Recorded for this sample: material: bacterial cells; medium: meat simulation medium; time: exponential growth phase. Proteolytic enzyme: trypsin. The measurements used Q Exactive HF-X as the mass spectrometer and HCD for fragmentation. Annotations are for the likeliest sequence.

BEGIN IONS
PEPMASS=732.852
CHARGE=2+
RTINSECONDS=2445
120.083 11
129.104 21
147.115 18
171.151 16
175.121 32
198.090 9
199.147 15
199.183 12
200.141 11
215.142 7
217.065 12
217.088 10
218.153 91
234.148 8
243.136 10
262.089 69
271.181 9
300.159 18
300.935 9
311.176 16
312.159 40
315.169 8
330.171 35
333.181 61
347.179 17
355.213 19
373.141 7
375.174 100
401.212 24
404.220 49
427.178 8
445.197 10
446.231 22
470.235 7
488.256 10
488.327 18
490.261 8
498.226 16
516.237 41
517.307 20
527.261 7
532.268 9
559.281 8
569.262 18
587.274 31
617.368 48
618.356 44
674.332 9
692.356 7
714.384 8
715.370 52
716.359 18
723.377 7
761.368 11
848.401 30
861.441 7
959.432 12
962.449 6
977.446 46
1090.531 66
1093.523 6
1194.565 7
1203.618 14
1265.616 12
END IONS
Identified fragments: [(147.115, "y1 +K"), (218.153, "y2 +A"), (355.213, "y3 +H"), (527.261, "y5 +GD"), (674.332, "y6 +F"), (761.368, "y7 +S"), (848.401, "y8 +S"), (977.446, "y9 +E"), (1090.531, "y10 +I"), (1203.618, "y11 +I"), (262.089, "b2 +M[Oxidation]N"), (375.174, "b3 +I"), (488.256, "b4 +I"), (129.104, "y1-H2O"), (200.141, "y2-H2O"), (959.432, "y9-H2O"), (198.090, "b2-CH4SO"), (311.176, "b3-CH4SO"), (347.179, "a3"), (312.159, "internal IES-H2O"), (330.171, "internal IES"), (120.083, "F immonium")]
Match: M[Oxidation]NIIESSFGDHAK - almost certain, 99%
Calculated mass: 1463.6715 Da | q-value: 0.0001 | Protein: Maltose epimerase (KII88_02860, A0AB35FY18) | Residues: 1-13 | Species: Leuconostoc gelidum